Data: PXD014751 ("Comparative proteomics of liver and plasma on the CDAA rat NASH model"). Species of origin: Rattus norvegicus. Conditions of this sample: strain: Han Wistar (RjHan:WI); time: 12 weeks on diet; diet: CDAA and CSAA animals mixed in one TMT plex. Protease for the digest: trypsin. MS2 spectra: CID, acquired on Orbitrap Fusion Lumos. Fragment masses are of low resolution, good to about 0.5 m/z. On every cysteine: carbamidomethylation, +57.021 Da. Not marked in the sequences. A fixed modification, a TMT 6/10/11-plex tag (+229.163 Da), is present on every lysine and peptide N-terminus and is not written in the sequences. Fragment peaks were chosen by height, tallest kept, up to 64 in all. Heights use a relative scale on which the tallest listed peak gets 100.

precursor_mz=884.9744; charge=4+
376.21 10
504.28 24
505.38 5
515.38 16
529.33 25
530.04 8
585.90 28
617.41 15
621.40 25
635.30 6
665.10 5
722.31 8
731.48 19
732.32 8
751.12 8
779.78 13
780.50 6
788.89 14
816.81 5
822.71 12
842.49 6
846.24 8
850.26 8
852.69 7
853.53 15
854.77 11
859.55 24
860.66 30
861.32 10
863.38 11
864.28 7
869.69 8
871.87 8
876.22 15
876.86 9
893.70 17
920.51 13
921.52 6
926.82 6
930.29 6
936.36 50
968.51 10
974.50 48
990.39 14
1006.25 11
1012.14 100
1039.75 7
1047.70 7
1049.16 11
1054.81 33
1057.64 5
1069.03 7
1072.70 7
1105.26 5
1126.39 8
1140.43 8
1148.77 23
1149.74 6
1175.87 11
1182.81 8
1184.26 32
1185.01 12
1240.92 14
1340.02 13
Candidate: LYEVEGHLASDDYGKDLTNVQNLQK - 99%
Modifications: only the fixed ones | Elemental formula: C148[13C]12H253N36[15N]3O50 | Cleavages seen: 20 of 24
Ion assignments:
ion	m/z
y1	376.21
y2	504.28
y2 isotope	505.38
b7++	529.33
b8++	585.90
y3	617.41
b9++	621.40
b3	635.30
b10++	665.10
b11++	722.31
y4	731.48
y4 isotope	732.32
b12++	779.78
b17+++	788.89
b18+++	822.71
y5-NH3	842.49
y5	859.55
b19+++	860.66
b13++	861.32
b5	863.38
b5 isotope	864.28
b20+++	893.70
b6	920.51
b6 isotope	921.52
b21+++	936.36
b22+++	974.50
y13++	990.39
b23+++	1012.14
y14++	1047.70
b24+++	1054.81
b7	1057.64
b15++	1069.03
y7	1072.70
y15++	1105.26
b16++	1126.39
y16++	1148.77
b17++	1182.81
y17++	1184.26
y18++	1240.92
b20++	1340.02